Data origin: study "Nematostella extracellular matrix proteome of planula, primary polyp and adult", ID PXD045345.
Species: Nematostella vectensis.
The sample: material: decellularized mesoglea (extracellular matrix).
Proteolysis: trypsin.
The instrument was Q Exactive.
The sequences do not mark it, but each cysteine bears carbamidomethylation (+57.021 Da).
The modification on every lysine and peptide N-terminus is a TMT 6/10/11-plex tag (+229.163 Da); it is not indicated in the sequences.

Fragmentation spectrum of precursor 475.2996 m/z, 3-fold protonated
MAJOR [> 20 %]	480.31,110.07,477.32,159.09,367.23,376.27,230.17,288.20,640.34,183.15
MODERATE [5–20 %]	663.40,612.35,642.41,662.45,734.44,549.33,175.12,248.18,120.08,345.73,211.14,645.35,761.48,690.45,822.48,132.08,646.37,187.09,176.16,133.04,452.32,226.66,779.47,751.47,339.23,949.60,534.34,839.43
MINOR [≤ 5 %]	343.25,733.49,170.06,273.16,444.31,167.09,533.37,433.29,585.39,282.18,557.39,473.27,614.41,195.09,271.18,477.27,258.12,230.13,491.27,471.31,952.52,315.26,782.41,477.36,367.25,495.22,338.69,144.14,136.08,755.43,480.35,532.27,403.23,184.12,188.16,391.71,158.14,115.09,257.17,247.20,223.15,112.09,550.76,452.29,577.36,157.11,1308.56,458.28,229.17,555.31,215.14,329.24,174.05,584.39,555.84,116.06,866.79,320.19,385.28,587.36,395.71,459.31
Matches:
  HLPLAWTK: high
Chemical formula: C63[13C]8H112N14[15N]2O14
Error: +1.2 ppm
Explained intensity: 60%
Bonds covered: 7 of 7
Protein: Dehydrogenase/reductase SDR family member 12 (NEMVEDRAFT_v1g187531, A7SAC3)
Residues whose order the peaks leave open: none
Fragment assignments:
m/z 376.27: y1
m/z 477.32: y2
m/z 663.40: y3
m/z 734.44: y4
m/z 367.23: b1
m/z 184.12: b1++
m/z 480.31: b2
m/z 577.36: b3
m/z 690.45: b4
m/z 345.73: b4++
m/z 761.48: b5
m/z 459.31: y2-H2O
m/z 646.37: y3-NH3
m/z 339.23: a1
m/z 452.32: a2
m/z 662.45: a4
m/z 733.49: a5
m/z 183.15: internal-LP-CO
m/z 211.14: internal-LP
m/z 230.13: internal-AW-CO
m/z 258.12: internal-AW
m/z 282.18: internal-PLA
m/z 110.07: Imm-H
m/z 159.09: Imm-W
m/z 230.17: whole tag